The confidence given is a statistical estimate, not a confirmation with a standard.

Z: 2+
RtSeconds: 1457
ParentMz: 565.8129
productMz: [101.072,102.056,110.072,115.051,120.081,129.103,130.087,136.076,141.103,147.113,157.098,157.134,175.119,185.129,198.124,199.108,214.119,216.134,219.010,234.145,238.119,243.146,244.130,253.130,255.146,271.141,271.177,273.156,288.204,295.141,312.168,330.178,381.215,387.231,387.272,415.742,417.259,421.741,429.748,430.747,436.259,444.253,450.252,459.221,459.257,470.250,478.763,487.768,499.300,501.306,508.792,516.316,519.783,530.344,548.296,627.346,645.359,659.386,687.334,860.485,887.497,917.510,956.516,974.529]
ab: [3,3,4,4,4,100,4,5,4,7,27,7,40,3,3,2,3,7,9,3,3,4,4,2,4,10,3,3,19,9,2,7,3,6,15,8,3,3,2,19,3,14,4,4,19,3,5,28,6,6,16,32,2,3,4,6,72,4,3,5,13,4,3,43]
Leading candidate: GVSK[GG]EEVIR
Probability correct: 99%
Theoretical neutral mass: 1129.6091 Da | Mass error: +1.9 ppm | Bond coverage: 7 of 8 | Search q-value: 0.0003 | Protein match: Transcription factor Maf (MAF, O75444) | Organism: Homo sapiens | Observed mass: 1129.611 Da | Order taken from the database: G1-V2
Peak identities:
129.103 → a2+
645.359 → y5+
974.529 → y7+
175.119 → y1+
516.316 → y4+
487.768 → y7++
157.098 → b2+
288.204 → y2+
387.272 → y3+
444.253 → y6++
887.497 → y6+
330.178 → internal SK[GG]
216.134 → a3+
627.346 → y5-H2O+
244.130 → b3+
459.221 → internal SK[GG]E
271.177 → y2-NH3+
956.516 → b8+
102.056 → imm. E
312.168 → internal SK[GG]-H2O

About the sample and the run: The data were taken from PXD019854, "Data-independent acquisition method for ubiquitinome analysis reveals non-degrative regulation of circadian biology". The sample is from Homo sapiens. Recorded for this sample: strain: U2OS; material: cells; treatment: MG132 (proteasome inhibitor); dose: 10 µM; time: 4 h; medium: DMEM with 10% fetal bovine serum; extract: diGly (K-ε-GG) antibody enrichment; fraction: pool P2. The digesting enzyme was trypsin. Measured on Q Exactive (HCD).